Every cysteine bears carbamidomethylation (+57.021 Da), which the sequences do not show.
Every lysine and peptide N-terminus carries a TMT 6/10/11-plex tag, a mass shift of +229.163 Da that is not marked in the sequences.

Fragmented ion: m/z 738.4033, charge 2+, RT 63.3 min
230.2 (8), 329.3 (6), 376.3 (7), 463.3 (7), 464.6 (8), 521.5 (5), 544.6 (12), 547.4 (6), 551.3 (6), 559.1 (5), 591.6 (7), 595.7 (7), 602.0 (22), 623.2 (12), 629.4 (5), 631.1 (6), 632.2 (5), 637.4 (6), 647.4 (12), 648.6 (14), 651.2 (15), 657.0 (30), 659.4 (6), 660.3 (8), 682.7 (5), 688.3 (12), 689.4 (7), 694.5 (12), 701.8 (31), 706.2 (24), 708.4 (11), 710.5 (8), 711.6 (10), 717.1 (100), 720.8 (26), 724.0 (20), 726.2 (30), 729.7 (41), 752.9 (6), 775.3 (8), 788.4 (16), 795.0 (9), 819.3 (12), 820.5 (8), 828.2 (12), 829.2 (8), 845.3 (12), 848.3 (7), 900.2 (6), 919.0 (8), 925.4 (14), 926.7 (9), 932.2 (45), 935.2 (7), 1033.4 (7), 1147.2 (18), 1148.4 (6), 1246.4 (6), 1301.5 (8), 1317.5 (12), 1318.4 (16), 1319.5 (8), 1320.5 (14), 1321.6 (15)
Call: VNTLMHYNVR
Estimated confidence: 0.99
Molecular formula: C62[13C]4H107N18[15N]O17S
Calculated monoisotopic mass: 1474.7918 Da
Mass error: +0.2 ppm
Protein match: Plexin-B2 (PLXNB2, O15031)
Position in protein: 1542-1551
Observed mass: 1474.792 Da
Ions assigned:
m/z 329.3: b1
m/z 551.3: y4
m/z 602.0: b8^2+
m/z 629.4: a4
m/z 651.2: b9^2+
m/z 688.3: y5
m/z 689.4: y5 isotope
m/z 729.7: precursor-H2O^2+
m/z 788.4: b5
m/z 819.3: y6
m/z 925.4: b6
m/z 932.2: y7
m/z 1033.4: y8
m/z 1147.2: y9
m/z 1148.4: y9 isotope
m/z 1301.5: b9

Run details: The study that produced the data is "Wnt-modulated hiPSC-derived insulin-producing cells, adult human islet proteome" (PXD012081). The sample material stems from Homo sapiens. Sample conditions: run type: fraction series; material: hiPSC-derived pancreatic endocrine cells and adult pancreatic islets (mixed in TMT pool); extract: basic pH reversed-phase peptide fraction. The sample was digested using trypsin. Note that the data were acquired on Orbitrap Fusion with CID fragmentation. MS2 resolution: low (0.5 m/z tolerance).